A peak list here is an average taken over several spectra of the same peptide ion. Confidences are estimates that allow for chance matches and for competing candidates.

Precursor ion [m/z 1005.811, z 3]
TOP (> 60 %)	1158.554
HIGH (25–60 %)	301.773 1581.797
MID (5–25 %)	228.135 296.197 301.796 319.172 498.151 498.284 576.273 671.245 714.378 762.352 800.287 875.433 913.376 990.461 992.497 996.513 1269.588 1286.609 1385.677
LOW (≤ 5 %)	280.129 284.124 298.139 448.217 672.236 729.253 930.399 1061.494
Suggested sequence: EEM[Oxidation]NNAGAIEVLM[Oxidation]PVVQPADLWQESGR - low; alternatively EEMNNAGAIEVLM[Oxidation]P[Oxidation]VVQPADLWQESGR - very low
Labelled peaks (best match): 1158.554 = y10, 1581.797 = y14, 1286.609 = y11, 875.433 = y7, 762.352 = y6, 1385.677 = y12, 296.197 = int PVV, 1269.588 = b12-H2O, 319.172 = y3, 990.461 = y8, 228.135 = int VQ, 576.273 = y5, 1061.494 = y9, 280.129 = y5-NH3^2+, 284.124 = int PAD, 448.217 = y4

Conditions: Species: Escherichia coli. Method used for fragmentation: HCD.